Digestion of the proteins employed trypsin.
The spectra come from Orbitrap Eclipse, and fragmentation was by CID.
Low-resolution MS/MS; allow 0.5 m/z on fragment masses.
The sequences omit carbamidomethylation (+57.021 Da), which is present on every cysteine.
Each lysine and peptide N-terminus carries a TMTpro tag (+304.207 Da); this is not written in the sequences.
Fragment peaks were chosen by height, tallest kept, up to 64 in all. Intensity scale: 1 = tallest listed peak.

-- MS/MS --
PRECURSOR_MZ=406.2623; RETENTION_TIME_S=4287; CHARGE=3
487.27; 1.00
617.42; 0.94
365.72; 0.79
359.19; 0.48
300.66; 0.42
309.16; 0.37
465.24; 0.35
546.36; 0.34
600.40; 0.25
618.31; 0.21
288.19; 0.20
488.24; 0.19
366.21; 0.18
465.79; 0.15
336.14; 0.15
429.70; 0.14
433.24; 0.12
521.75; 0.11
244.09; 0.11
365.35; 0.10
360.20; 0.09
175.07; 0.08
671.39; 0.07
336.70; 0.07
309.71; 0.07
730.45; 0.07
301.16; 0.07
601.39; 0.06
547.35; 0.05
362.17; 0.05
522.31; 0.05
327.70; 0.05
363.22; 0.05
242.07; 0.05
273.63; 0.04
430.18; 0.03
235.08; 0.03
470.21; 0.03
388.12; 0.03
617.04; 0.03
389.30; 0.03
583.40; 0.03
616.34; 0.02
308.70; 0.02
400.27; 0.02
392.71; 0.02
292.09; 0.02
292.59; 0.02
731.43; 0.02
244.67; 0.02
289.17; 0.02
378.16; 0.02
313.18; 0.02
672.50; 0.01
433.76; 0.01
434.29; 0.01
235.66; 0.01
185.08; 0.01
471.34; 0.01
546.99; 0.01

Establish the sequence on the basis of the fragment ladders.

The precursor m/z of 406.2623 at charge 3+ translates to a neutral mass of 1215.765 Da.

y ions, from the C-terminus, starting at water plus a proton (19.018):
y1 175.07: +156.05 = R
y2 288.19: +113.12 = L/I
y3 359.19: +71.00 = A
y4 487.27: +128.08 = Q
y5 600.40: +113.13 = L/I
y6 671.39: +70.99 = A
From: last y ion; to: whole peptide (MH+); difference: 545.38 = perhaps L/I + Q, after taking off the terminal +304.21 (order unknown)

b series from the N-terminal end, starting value H+ (1.007):
b1 362.17: +361.16 = G with the terminal +304.21
b2 433.24: +71.07 = A
b3 546.36: +113.12 = L/I
b4 617.42: +71.06 = A
b5 730.45: +113.03 = L/I

matched_peptide = GALALQALR; calculated_mass = 1215.762 Da. Caveat: nothing in these steps tells L from I.

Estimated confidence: 0.99
Fragment annotation: y1 at 175.07 | y4²⁺ at 244.09 | y2 at 288.19 | y5²⁺ at 300.66 | b4²⁺ at 309.16 | y6²⁺ at 336.14 | y3 at 359.19 | y3 13C at 360.20 | b1 at 362.17 | b5²⁺ at 365.72 | y7²⁺ at 392.71 | b6²⁺ at 429.70 | b2 at 433.24 | b7²⁺ at 465.24 | y4-NH3 at 470.21 | y4-NH3 13C at 471.34 | y4 at 487.27 | y4 13C at 488.24 | b8²⁺ at 521.75 | b3 at 546.36 | y5 at 600.40 | y5 13C at 601.39 | b4 at 617.42 | b4 13C at 618.31 | y6 at 671.39 | y6 13C at 672.50 | b5 at 730.45 | b5 13C at 731.43